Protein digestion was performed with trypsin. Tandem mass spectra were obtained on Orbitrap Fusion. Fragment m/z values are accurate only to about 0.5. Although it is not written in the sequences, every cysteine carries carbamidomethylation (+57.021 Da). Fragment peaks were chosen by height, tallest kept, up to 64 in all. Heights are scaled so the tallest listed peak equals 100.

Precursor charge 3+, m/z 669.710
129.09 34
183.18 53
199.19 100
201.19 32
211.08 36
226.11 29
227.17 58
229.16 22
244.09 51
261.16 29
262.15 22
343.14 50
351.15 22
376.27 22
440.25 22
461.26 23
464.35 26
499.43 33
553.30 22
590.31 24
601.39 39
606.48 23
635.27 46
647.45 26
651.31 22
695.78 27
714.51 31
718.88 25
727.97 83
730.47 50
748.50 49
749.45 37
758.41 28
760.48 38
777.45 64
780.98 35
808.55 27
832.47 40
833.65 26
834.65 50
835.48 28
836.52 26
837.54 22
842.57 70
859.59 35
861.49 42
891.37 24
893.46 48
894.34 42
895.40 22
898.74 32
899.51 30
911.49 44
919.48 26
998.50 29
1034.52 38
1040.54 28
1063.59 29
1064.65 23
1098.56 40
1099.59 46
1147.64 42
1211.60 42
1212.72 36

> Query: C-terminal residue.
Lysine, symbol K.

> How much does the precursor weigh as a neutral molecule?
In daltons, 2006.108, from (m/z − 1.00728) × 3.

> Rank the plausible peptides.
#1 LPLNDLEITHTLSVSLNK (99%)

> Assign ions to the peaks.
129.09 [y1-H2O], 183.18 [a2], 211.08 [b2], 261.16 [y2], 461.26 [y4], 553.30 [b5], 647.45 [y6], 718.88 [y13-H2O²⁺], 727.97 [y13²⁺], 760.48 [y7], 808.55 [b15-H2O²⁺], 842.57 [y15²⁺], 861.49 [y8], 891.37 [b8-NH3], 898.74 [y16²⁺], 998.50 [y9], 1099.59 [y10]